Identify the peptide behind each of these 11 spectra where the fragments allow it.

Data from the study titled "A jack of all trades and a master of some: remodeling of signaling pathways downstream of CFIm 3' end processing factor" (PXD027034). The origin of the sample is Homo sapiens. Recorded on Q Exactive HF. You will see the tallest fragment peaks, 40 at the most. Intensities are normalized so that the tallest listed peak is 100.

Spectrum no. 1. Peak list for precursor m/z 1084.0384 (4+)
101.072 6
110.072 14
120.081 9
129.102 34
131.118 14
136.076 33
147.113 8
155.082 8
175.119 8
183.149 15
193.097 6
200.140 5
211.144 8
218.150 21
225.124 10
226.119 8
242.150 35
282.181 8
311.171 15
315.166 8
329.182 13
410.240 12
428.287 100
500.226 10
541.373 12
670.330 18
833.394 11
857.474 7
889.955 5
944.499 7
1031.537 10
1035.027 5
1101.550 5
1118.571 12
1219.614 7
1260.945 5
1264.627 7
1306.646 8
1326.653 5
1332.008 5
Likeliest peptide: not identified
Precursor neutral mass: 4332.124 Da

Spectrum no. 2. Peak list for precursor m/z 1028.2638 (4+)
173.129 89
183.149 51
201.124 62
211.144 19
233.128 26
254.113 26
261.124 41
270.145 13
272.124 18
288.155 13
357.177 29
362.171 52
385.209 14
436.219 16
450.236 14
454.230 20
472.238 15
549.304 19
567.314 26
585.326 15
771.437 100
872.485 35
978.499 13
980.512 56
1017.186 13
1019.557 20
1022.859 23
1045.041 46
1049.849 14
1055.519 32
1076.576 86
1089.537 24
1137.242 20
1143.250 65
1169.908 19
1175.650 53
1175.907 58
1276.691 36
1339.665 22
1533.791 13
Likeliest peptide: unidentified
Precursor neutral mass: 4109.026 Da

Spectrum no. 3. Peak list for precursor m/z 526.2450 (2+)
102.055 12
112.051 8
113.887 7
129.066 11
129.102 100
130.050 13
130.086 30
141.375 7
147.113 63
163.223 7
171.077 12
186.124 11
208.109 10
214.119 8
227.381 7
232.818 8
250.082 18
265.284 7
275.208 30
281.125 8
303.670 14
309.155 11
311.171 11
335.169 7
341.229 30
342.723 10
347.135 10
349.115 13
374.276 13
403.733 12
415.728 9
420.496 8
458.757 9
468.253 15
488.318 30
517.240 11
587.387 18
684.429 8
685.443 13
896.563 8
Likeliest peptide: no confident match
Precursor neutral mass: 1050.475 Da

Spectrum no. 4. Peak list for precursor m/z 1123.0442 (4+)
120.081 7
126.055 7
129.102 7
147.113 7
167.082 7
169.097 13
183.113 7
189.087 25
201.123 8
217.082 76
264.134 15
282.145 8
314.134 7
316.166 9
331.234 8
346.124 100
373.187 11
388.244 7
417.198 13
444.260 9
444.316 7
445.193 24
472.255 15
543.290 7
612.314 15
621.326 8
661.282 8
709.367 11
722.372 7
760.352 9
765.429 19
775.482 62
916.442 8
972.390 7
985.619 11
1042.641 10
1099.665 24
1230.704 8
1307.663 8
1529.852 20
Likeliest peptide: unknown
Precursor neutral mass: 4488.148 Da

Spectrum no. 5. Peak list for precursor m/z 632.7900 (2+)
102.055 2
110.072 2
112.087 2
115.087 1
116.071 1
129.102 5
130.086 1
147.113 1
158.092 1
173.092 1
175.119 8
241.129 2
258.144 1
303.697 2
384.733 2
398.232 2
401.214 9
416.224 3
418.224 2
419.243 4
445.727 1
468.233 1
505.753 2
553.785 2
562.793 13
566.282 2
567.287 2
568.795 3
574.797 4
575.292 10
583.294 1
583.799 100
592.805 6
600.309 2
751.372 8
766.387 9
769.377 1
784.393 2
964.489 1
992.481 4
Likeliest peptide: not identified
Precursor neutral mass: 1263.565 Da

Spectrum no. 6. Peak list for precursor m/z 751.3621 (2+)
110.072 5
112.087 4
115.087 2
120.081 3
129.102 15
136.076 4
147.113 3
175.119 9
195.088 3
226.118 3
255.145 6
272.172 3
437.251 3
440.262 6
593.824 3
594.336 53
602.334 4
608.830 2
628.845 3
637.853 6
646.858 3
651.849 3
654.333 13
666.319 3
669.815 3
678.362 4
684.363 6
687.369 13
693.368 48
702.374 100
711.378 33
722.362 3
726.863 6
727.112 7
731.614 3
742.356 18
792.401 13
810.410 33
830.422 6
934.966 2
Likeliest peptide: none found
Precursor neutral mass: 1500.710 Da

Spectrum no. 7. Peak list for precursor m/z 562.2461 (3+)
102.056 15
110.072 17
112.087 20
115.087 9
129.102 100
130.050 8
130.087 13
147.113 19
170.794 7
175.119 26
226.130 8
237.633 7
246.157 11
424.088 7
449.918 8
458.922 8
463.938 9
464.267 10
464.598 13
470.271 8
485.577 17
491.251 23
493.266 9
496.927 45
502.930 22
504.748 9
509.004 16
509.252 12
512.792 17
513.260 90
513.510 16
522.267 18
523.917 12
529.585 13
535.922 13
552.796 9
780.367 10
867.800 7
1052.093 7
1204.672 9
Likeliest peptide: no confident match
Precursor neutral mass: 1683.716 Da

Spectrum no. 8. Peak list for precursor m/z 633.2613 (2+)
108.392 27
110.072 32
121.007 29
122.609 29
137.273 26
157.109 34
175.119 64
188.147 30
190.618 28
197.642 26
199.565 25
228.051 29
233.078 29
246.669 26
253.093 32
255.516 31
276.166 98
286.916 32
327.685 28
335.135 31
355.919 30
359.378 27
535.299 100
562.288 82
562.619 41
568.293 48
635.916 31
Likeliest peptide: no peptide assigned
Precursor neutral mass: 1264.508 Da

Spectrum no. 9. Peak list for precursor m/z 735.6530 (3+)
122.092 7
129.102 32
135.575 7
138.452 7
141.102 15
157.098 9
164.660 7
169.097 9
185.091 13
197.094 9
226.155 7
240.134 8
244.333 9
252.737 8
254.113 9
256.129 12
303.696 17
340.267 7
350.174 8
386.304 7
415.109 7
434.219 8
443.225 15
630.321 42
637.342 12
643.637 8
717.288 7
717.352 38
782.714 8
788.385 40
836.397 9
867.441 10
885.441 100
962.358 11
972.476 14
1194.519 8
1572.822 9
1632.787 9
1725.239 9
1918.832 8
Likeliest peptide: no reliable match
Precursor neutral mass: 2203.937 Da

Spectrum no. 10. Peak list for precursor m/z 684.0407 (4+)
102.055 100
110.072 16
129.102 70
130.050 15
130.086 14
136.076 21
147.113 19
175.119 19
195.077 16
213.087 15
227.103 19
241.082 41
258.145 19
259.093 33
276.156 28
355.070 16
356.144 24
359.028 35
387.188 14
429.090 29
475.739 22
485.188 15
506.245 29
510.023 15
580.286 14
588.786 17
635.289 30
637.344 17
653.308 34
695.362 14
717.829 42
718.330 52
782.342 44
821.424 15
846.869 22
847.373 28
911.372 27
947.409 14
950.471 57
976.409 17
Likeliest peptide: unidentified
Precursor neutral mass: 2732.134 Da

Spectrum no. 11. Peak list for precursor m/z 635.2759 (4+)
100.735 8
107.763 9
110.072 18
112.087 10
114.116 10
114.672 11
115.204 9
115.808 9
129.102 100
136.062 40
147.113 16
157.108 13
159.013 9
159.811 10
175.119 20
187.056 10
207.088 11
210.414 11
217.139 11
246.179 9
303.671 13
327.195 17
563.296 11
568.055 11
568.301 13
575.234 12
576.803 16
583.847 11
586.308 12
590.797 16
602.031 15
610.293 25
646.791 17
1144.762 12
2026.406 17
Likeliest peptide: none found
Precursor neutral mass: 2537.074 Da